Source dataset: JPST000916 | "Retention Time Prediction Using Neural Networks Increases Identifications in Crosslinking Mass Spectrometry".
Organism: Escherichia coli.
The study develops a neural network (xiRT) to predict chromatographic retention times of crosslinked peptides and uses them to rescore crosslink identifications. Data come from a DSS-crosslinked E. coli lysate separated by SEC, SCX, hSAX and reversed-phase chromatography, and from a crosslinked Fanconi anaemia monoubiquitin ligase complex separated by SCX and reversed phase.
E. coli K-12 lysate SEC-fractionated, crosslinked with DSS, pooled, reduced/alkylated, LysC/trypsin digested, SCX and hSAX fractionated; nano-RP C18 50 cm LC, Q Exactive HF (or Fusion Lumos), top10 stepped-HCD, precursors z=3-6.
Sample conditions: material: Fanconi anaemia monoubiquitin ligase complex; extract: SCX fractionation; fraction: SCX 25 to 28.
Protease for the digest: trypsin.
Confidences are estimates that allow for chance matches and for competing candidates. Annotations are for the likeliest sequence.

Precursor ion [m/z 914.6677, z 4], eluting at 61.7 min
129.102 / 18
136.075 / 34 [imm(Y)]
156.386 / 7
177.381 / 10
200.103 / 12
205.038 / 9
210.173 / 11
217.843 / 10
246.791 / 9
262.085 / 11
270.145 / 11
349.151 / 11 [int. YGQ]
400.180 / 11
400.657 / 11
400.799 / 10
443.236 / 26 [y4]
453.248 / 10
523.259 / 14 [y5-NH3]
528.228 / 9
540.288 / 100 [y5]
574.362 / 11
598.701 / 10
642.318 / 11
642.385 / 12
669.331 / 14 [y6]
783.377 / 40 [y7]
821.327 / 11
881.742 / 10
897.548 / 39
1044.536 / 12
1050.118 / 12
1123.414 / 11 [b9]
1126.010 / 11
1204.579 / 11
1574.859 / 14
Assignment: EGNDFYHEMTDSNVIDKVSLVYGQMNEPPGNR
P(correct): 60%
Neutral mass: 3654.642 Da